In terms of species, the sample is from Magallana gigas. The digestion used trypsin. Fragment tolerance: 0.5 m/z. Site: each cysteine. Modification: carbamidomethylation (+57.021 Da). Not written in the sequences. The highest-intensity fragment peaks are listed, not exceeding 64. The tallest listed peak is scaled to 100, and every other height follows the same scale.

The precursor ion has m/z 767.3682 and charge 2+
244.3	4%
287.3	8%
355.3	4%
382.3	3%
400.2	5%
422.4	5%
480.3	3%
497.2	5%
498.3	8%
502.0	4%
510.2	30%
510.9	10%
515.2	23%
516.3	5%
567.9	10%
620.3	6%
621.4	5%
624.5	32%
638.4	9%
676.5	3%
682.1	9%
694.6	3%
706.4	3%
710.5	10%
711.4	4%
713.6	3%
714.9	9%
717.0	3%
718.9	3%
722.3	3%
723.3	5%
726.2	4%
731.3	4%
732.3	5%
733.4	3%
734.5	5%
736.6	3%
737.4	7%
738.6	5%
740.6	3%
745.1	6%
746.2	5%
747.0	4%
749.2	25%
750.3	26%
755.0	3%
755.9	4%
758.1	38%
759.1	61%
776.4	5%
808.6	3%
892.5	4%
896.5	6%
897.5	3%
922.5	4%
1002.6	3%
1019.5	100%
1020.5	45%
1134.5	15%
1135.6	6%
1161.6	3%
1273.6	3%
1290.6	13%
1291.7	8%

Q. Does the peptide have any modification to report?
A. No.

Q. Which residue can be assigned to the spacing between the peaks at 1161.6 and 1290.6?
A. The spacing comes out at 129.0. That corresponds to glutamate (E), residue mass 129.0.

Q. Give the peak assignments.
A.
ion	m/z
y2	244.3
b3	287.3
y3-H2O	355.3
b4-H2O	382.3
b4	400.2
b5-H2O	497.2
b5-NH3	498.3
y4	510.2
b5	515.2
b5 M+1	516.3
y10^2	567.9
y5-H2O	620.3
y11^2	624.5
y5	638.4
y12^2	682.1
y13^2	710.5
b7	726.2
y6	737.4
precursor-H2O^2	758.1
y7	808.6
b9	896.5
b9 M+1	897.5
y8	922.5
y9-NH3	1002.6
y9	1019.5
y9 M+1	1020.5
y10	1134.5
y10 M+1	1135.6
b11	1161.6
b12-NH3	1273.6
b12	1290.6
b12 M+1	1291.7

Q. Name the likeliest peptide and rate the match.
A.
1) NGDLDPNAVQHEPK - 0.99